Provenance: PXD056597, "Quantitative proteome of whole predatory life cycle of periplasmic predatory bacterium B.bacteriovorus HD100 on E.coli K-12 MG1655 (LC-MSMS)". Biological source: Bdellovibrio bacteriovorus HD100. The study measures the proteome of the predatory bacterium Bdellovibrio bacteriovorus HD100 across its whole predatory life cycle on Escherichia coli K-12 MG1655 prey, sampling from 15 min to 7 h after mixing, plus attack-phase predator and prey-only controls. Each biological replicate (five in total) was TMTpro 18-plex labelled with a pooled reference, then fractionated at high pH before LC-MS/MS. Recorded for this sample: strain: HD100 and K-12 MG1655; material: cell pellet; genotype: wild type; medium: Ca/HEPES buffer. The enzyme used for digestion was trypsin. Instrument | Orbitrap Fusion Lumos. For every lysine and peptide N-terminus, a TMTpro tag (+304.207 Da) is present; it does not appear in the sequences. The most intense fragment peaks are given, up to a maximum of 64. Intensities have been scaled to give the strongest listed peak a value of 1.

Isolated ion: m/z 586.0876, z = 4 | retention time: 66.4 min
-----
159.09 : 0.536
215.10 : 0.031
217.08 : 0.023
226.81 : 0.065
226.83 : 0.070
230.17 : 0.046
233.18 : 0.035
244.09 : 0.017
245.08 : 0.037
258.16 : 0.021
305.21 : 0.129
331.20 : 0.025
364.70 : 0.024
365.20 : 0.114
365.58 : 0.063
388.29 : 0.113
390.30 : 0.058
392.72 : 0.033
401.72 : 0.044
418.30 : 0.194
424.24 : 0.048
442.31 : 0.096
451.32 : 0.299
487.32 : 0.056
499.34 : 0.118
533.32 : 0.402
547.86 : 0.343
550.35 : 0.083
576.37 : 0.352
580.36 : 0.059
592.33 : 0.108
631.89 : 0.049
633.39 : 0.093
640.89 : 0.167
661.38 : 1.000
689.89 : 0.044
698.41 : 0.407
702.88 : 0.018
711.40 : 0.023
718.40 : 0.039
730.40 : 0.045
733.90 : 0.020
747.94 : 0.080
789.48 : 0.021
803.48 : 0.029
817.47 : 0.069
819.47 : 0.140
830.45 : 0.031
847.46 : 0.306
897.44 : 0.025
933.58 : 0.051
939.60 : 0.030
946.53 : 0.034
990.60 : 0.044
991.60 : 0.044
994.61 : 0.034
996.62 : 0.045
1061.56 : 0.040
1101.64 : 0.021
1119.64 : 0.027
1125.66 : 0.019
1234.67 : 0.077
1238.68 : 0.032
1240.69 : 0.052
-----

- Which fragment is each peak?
  159.09: imm W, 215.10: int. VD, 217.08: int. DE-28, 244.09: int. DQ, 245.08: int. DE, 305.21: intact tag, 365.58: y4^3, 390.30: a1, 418.30: b1, 442.31: y2^2, 451.32: y1, 499.34: y3^2, 533.32: b2, 547.86: y4^2, 576.37: y5^2, 631.89: y6-18^2, 633.39: a3, 640.89: y6^2, 661.38: b3, 689.89: y7-17^2, 698.41: y7^2, 747.94: y8^2, 819.47: a4, 847.46: b4, 946.53: b5, 1061.56: b6

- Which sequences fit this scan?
  1. IDQWVDEGPNKK	99%